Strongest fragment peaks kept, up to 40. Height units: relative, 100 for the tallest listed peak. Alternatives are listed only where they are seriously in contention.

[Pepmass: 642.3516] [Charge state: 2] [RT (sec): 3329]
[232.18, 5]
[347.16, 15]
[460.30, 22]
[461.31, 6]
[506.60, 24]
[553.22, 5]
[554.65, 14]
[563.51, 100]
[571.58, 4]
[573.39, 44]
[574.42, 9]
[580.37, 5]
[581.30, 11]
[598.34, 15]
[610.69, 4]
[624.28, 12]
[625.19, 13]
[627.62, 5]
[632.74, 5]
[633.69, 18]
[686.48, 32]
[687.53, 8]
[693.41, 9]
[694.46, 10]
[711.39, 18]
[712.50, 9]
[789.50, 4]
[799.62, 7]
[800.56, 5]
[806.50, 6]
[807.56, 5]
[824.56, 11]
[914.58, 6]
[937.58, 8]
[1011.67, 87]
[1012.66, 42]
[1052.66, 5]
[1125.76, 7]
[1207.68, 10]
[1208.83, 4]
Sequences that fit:
1. SANPDLIIIN(+0.98)GR | 99%
Molecular formula: C55H94N16O19
Mass error: +0.4 ppm
Cleavages seen: 9 of 11
Observed mass: 1282.689 Da
Fragment annotation:
563.51	y10²⁺
1011.67	y9
573.39	y5
1012.66	y9 13C
686.48	y6
506.60	y9²⁺
460.30	y4
711.39	b7
633.69	precursor-H2O²⁺
598.34	b6
347.16	y3
824.56	b8
581.30	b6-NH3
694.46	b7-NH3
693.41	b7-H2O
712.50	b7 13C
574.42	y5 13C
937.58	b9
687.53	y6 13C
1125.76	y10
799.62	y7
806.50	b8-H2O
461.31	y4 13C
914.58	y8
1052.66	b10
580.37	b6-H2O
232.18	y2

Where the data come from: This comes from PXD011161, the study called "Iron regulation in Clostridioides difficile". The biological source of the sample is Clostridioides difficile 050-P50-2011. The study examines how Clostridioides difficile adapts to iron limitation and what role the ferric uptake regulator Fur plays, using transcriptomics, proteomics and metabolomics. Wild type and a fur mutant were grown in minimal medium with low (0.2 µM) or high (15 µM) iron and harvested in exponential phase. Peptides were produced with trypsin as the protease. Acquisition: CID on LTQ Orbitrap Elite. Fragment tolerance: 0.5 m/z.